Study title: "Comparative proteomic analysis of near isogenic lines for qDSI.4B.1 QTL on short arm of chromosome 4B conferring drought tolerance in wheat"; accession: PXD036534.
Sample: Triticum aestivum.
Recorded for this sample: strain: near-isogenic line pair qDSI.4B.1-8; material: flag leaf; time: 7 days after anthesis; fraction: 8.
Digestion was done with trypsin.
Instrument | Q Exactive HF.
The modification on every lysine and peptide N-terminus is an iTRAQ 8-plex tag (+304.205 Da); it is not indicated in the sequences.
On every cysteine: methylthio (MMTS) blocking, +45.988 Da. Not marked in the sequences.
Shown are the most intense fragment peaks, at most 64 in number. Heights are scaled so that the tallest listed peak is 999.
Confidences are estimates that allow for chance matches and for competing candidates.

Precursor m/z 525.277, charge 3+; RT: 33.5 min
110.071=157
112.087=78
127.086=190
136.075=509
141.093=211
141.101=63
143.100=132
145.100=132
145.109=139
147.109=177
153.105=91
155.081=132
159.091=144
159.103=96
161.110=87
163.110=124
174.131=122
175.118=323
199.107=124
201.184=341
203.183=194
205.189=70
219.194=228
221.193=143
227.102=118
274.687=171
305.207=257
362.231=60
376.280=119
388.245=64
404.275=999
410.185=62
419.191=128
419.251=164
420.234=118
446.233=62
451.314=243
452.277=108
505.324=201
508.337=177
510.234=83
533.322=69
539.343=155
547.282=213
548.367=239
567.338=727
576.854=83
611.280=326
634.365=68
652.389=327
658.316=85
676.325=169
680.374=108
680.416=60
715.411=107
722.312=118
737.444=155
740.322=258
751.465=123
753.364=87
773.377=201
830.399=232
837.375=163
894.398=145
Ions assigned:
510.234,y4
611.280,y5 +T
740.322,y6 +E
837.375,y7 +P
419.191,y7++
894.398,y8 +G
404.275,b1 +V
567.338,b2 +Y
680.416,b3 +L
737.444,b4 +G
446.233,y4-CH4SO
547.282,y5-CH4SO
676.325,y6-CH4SO
722.312,y6-H2O
773.377,y7-CH4SO
410.185,y7-H2O++
830.399,y8-CH4SO
376.280,a1
539.343,a2
112.087,Imm-R-NH3
136.075,Imm-Y
Interpretation: VYLGPETTRSM[+15.9949]
Match probability: 99%
Other contenders: nothing close
PTMs: oxidation on M11 | Molecular formula: C61[13C]7H112N17[15N]O22S | Calculated monoisotopic mass: 1572.8124 Da | Cleavages seen: 7 of 10 | Precursor neutral mass: 1572.809 Da | Specificity: one end was not made by the enzyme